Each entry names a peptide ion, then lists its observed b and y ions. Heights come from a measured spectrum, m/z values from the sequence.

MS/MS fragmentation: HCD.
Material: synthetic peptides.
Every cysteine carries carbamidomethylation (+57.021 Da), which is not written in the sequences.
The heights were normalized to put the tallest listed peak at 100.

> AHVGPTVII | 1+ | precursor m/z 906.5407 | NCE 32
(209.103 100) "b2"
(245.186 3) "y2"
(308.172 81) "b3"
(365.193 32) "b4"
(542.355 13) "y5"
(563.294 20) "b6"
(599.376 10) "y6"
(662.362 55) "b7"
(698.445 11) "y7"
(775.446 43) "b8"
(835.504 13) "y8"

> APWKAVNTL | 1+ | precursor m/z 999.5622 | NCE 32
(169.097 27) "b2"
(233.150 2) "y2"
(347.193 1) "y3"
(355.176 41) "b3"
(483.271 58) "b4"
(554.309 100) "b5"
(645.393 36) "y6"
(653.377 80) "b6"
(767.420 29) "b7"
(831.472 8) "y7"
(868.468 20) "b8"
(928.525 8) "y8"

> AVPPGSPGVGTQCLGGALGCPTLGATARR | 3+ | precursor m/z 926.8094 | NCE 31
(171.113 11) "b2"
(175.119 17) "y1"
(471.778 11) "y9(2+)"
(729.386 11) "y15(2+)"
(865.943 11) "y17(2+)"
(980.496 17) "y19(2+)"
(1009.007 50) "y20(2+)"
(1058.541 6) "y21(2+)"
(1087.052 22) "y22(2+)"
(1135.578 100) "y23(2+)"
(1179.094 11) "y24(2+)"
(1207.605 44) "y25(2+)"
(1256.131 89) "y26(2+)"
(1304.658 22) "y27(2+)"

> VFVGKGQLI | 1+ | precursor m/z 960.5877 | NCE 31
(247.144 100) "b2"
(346.213 27) "b3"
(403.234 18) "b4"
(531.329 20) "b5"
(558.361 39) "y5"
(588.350 45) "b6"
(615.382 75) "y6"
(714.451 37) "y7"
(716.409 64) "b7"
(829.493 50) "b8"
(861.519 10) "y8"

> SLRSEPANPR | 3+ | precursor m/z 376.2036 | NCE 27
(136.589 5) "y2(2+)"
(175.119 21) "y1"
(179.116 1) "b3(2+)"
(193.611 1) "y3(2+)"
(201.123 8) "b2"
(222.632 2) "b4(2+)"
(272.172 64) "y2"
(277.656 45) "y5(2+)"
(287.153 10) "b5(2+)"
(335.680 43) "b6(2+)"
(357.224 7) "b3"
(371.198 8) "b7(2+)"
(386.215 77) "y3"
(428.220 1) "b8(2+)"
(444.257 10) "b4"
(457.252 51) "y4"
(463.744 21) "y8(2+)"
(520.286 8) "y9(2+)"
(554.305 55) "y5"
(573.299 100) "b5"
(670.352 2) "b6"
(741.389 14) "b7"
(855.432 1) "b8"

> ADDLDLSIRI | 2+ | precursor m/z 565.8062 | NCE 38
(132.102 3) "y1"
(187.071 49) "b2"
(288.203 16) "y2"
(302.098 87) "b3"
(401.287 11) "y3"
(415.182 3) "b4"
(488.319 67) "y4"
(530.209 4) "b5"
(601.403 74) "y5"
(716.430 100) "y6"
(829.514 25) "y7"
(944.541 27) "y8"
(1059.568 7) "y9"

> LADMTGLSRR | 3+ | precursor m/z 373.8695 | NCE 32
(175.119 37) "y1"
(185.128 12) "b2"
(266.172 2) "y4(2+)"
(294.682 7) "y5(2+)"
(300.155 1) "b3"
(331.220 2) "y2"
(345.206 19) "y6(2+)"
(410.727 100) "y7(2+)"
(418.252 5) "y3"
(468.240 62) "y8(2+)"
(503.759 75) "y9(2+)"
(531.336 1) "y4"
(588.358 9) "y5"
(689.405 9) "y6"

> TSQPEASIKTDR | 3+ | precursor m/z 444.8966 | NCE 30
(175.119 12) "y1"
(189.087 11) "b2"
(290.146 2) "y2"
(360.206 4) "y6(2+)"
(391.194 11) "y3"
(395.725 16) "y7(2+)"
(460.246 10) "y8(2+)"
(508.772 100) "y9(2+)"
(519.289 17) "y4"
(616.318 2) "y11(2+)"
(632.373 8) "y5"
(719.405 15) "y6"
(790.442 24) "y7"
(919.484 13) "y8"
(1016.537 10) "y9"

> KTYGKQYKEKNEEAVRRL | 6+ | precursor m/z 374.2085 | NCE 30
(132.102 5) "y1"
(222.656 2) "y3(2+)"
(230.150 5) "b2"
(272.190 14) "y4(2+)"
(288.203 7) "y2"
(289.668 2) "b5(2+)"
(307.708 100) "y5(2+)"
(372.230 66) "y6(2+)"
(435.229 5) "b7(2+)"
(436.751 70) "y7(2+)"
(450.235 9) "b4"
(457.928 9) "y11(3+)"
(493.773 61) "y8(2+)"
(512.283 11) "y12(3+)"
(554.969 7) "y13(3+)"
(557.820 25) "y9(2+)"
(563.798 5) "b9(2+)"
(616.674 14) "y15(3+)"
(622.341 34) "y10(2+)"
(686.389 16) "y11(2+)"
(767.920 11) "y12(2+)"

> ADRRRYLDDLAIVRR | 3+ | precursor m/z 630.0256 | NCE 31
(175.119 100) "y1"
(328.191 2) "b5(2+)"
(343.172 3) "b3"
(364.250 9) "y6(2+)"
(421.764 14) "y7(2+)"
(430.288 1) "y3"
(466.265 7) "b7(2+)"
(479.277 1) "y8(2+)"
(499.274 2) "b4"
(523.778 29) "b8(2+)"
(581.292 14) "b9(2+)"
(614.410 5) "y5"
(617.351 3) "y10(2+)"
(695.402 2) "y11(2+)"
(727.494 29) "y6"
(773.452 3) "y12(2+)"
(779.428 3) "b13(2+)"
(842.521 28) "y7"
(857.479 10) "b14(2+)"

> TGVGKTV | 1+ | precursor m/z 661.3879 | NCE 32
(159.076 15) "b2"
(219.134 10) "y2"
(258.145 25) "b3"
(315.166 42) "b4"
(347.229 32) "y3"
(404.250 48) "y4"
(443.261 77) "b5"
(503.319 13) "y5"
(544.309 100) "b6"
(560.340 8) "y6"

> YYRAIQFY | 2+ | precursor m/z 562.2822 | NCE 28
(182.081 45) "y1"
(329.150 45) "y2"
(398.211 7) "b6(2+)"
(483.235 6) "b3"
(554.272 6) "b4"
(667.356 26) "b5"
(795.415 100) "b6"
(797.430 7) "y6"
(942.483 43) "b7"
(960.494 5) "y7"

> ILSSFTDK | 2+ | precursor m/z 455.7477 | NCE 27
(147.113 2) "y1"
(227.175 17) "b2"
(262.140 4) "y2"
(363.187 6) "y3"
(510.256 4) "y4"
(597.288 6) "y5"
(684.320 100) "y6"
(797.404 28) "y7"